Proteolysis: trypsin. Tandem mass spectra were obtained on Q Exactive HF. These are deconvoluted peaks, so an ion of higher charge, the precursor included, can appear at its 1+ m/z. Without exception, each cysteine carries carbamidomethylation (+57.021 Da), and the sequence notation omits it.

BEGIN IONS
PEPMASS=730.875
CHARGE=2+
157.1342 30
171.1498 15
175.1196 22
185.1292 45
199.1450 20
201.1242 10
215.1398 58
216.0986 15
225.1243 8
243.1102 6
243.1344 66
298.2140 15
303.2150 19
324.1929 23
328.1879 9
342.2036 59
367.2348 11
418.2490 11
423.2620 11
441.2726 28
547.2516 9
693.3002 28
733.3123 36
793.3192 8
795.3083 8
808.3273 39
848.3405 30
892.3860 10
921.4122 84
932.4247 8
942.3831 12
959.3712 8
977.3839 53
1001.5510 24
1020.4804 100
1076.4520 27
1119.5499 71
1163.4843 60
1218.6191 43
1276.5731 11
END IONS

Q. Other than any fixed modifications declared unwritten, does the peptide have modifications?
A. No, none.

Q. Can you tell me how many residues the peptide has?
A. Peptide length = 12 residues.

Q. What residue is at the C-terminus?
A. K, that is, lysine.

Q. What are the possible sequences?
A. EIVVVLDCDDRK
Confidence: 99%
Next best: none

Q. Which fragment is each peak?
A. int(VV-CO) 171.1498; int(VV) 199.1450; a2 215.1398; b2-H2O 225.1243; b2 243.1344; int(VVV) 298.2140; y2 303.2150; b3-H2O 324.1929; int(VLD) 328.1879; b3 342.2036; b4-H2O 423.2620; b4 441.2726; y5 693.3002; y6 808.3273; y7 921.4122; y8 1020.4804; y9 1119.5499; y10 1218.6191

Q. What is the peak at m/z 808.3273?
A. It is y6 at m/z 808.3273: the last 6 residues (DCDDRK), charge 1+.

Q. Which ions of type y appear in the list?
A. y2, y5, y6, y7, y8, y9 and y10.

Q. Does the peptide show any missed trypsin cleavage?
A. Yes; the enzyme missed 1, after R11.